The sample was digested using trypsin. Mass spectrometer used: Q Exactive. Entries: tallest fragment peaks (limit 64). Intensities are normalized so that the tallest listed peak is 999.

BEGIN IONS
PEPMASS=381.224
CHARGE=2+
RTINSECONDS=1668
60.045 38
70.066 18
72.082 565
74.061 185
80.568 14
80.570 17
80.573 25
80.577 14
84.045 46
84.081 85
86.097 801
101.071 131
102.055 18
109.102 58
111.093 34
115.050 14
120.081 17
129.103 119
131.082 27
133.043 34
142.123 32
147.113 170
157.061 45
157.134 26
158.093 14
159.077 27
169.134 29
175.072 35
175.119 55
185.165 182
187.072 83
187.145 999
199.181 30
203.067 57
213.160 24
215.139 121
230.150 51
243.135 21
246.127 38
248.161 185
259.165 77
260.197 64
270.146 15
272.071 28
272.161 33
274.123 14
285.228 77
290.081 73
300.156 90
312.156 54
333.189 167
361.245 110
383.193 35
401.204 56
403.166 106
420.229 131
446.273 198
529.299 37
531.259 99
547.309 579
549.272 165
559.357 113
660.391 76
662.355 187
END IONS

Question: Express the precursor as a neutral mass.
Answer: The m/z less the proton mass (1.00728), all multiplied by 2, is 760.433 Da.

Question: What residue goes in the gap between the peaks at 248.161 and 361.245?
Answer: Measured gap 113.084 versus residue mass 113.084: a match to leucine or isoleucine (L/I).

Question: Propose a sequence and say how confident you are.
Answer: TLGELTK
Confidence: fairly confident
Competing matches: TIGELTK, doubtful

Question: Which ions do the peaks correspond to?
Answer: 187.145 -> a2; 86.097 -> immonium L/I; 547.309 -> y5; 248.161 -> y2; 74.061 -> a1; 147.113 -> y1; 215.139 -> b2; 129.103 -> y1-H2O; 361.245 -> y3; 300.156 -> int. LGE; 84.081 -> immonium K-NH3; 187.072 -> int. GE; 660.391 -> y6; 401.204 -> b4; 230.150 -> y2-H2O; 84.045 -> immonium E-H2O; 529.299 -> y5-H2O; 383.193 -> b4-H2O; 272.161 -> b3; 159.077 -> int. GE-CO; 243.135 -> int. EL; 102.055 -> immonium E

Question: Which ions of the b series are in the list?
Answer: b2, b3 and b4.

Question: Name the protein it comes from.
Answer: DNA-directed RNA polymerase subunit alpha (rpoA, A0A0B7GX48, Treponema phagedenis), residues 290 to 296 (not unique: other genes encoding it, 1).